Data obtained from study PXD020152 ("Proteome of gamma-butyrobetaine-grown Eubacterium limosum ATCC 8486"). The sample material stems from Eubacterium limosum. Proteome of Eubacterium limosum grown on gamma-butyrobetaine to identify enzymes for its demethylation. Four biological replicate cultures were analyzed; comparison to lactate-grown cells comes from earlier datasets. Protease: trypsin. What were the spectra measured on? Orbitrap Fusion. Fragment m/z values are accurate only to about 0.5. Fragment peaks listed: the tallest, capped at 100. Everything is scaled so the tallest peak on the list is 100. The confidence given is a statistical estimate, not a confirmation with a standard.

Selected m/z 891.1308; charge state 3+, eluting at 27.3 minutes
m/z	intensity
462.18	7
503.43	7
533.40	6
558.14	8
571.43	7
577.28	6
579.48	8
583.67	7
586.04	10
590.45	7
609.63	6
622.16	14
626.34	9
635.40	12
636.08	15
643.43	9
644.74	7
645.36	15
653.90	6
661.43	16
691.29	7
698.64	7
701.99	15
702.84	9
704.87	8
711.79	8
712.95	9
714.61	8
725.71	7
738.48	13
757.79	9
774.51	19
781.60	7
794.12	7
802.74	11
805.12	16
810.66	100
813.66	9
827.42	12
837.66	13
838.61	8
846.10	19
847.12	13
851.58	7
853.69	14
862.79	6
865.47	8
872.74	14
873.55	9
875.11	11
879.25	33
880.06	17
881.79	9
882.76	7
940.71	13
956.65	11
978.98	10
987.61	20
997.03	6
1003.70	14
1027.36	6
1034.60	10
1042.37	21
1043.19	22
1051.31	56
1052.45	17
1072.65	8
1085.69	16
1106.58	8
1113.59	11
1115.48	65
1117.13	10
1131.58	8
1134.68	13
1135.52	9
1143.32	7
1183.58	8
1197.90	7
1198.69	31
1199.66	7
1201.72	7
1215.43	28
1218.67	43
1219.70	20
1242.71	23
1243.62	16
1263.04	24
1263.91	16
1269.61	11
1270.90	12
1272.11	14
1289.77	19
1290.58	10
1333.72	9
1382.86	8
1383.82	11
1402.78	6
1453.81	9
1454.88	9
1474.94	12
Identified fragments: y4 533.40 | y5 661.43 | y6 774.51 | y8 1003.70 | y9 1131.58 | y10 1218.67 | y11 1289.77 | y11^2 645.36 | y12 1402.78 | y12^2 701.99 | y14^2 794.12 | y18^2 1051.31 | y19^2 1115.48 | y21^2 1215.43 | y21^3 810.66 | b5 571.43 | b8 956.65 | b9 1085.69 | b11^2 635.40 | b12 1382.86 | b13 1453.81 | b20^2 1134.68 | y5-18 643.43 | y9-18 1113.59 | y10-17 1201.72 | b17-18^2 940.71 | b10 or b21^2 1198.69 | y10+i 1219.70 | y11+i 1290.58 | b13+i 1454.88
Best candidate: LESLKQEQEIALASQNDIKEQEK - 0.99
Precursor mass error: -0.2 ppm | Explained intensity: 44% | Cleavages seen: 14 of 22 | Neutral mass: 2670.371 Da | Residues the ladder does not order: L1-E2, S3-L4, Q6-Q8, I10-A11, N16-D17, Q21-K23